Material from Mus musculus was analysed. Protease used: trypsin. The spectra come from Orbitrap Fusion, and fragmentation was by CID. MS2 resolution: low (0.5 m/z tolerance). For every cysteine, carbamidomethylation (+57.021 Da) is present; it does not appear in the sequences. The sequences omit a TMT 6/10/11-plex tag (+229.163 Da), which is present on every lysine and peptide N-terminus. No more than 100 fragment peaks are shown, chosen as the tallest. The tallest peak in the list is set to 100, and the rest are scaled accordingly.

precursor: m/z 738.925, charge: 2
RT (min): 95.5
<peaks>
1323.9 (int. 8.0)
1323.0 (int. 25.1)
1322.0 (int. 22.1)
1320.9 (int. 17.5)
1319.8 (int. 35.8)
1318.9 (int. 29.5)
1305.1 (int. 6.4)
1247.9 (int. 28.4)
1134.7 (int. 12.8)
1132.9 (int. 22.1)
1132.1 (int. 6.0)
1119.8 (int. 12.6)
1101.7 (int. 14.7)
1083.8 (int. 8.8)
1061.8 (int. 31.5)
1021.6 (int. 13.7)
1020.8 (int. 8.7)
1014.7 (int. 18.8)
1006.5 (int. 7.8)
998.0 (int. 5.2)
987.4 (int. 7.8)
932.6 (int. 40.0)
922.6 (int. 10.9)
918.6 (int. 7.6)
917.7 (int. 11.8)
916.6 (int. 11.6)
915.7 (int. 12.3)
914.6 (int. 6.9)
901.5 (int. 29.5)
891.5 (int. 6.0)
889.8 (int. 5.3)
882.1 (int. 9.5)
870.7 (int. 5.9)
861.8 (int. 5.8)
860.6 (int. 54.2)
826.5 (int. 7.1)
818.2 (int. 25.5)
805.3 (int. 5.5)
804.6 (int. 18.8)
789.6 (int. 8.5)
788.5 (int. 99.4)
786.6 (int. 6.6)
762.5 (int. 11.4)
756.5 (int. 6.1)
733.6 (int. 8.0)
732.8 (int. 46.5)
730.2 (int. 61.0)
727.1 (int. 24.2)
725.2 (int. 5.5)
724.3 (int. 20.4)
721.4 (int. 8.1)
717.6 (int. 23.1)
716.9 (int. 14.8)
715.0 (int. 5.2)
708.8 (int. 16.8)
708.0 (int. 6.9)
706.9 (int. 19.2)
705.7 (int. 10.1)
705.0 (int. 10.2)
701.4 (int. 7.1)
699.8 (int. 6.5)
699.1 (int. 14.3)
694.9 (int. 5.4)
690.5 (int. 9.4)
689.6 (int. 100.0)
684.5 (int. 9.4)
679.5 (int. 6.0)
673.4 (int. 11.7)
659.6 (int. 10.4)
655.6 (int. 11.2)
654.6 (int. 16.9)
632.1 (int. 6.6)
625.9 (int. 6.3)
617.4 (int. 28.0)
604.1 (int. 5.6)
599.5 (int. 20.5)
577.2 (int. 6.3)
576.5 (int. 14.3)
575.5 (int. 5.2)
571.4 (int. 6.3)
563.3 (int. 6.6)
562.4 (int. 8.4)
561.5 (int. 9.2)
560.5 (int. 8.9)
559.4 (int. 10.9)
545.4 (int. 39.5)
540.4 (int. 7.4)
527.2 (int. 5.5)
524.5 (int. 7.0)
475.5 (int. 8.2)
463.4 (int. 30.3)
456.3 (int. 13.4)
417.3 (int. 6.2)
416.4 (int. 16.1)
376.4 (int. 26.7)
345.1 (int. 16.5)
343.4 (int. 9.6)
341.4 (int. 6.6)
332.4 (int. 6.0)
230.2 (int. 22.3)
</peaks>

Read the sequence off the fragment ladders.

The precursor at m/z 738.925, charge 2+, has a neutral mass of 1475.835 Da.

Reading the y ions from the C-terminus, with water plus a proton (19.018) as the start:
y1 376.4: +357.4 = K(+229.16)
y2 463.4: +87.0 = S
y3 576.5: +113.1 = L/I
y4 689.6: +113.1 = L/I
y5 804.6: +115.0 = D
y6 932.6: +128.0 = Q
y7 1061.8: +129.2 = E
MH+ - last y ion: 415.0 = W with the terminal +229.16

b-ion series, N-terminus onward, starting at 1.007 (a proton):
b1 416.4: +415.4 = W with the terminal +229.16
b2 545.4: +129.0 = E
b3 673.4: +128.0 = Q
b4 788.5: +115.1 = D
b5 901.5: +113.0 = L/I
b6 1014.7: +113.2 = L/I
b7 1101.7: +87.0 = S
From the last b ion to the whole peptide (MH+, less water): 357.1 = K(+229.16)

The peptide that matches is WEQDILSK, with a calculated mass of 1475.839 Da. The masses do not tell L from I, so that choice is not read from the ladders.

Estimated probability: 99%
Assignments:
689.6  y_4
788.5  b_4
730.2  precursor-H2O++
932.6  y_6
545.4  b_2
1061.8  y_7
463.4  y_2
901.5  b_5
376.4  y_1
1014.7  b_6
804.6  y_5
416.4  b_1
1101.7  b_7
576.5  y_3
673.4  b_3
559.4  y_3-NH3
690.5  y_4 isotope
789.6  b_4 isotope
914.6  y_6-H2O
786.6  y_5-H2O
417.3  b_1 isotope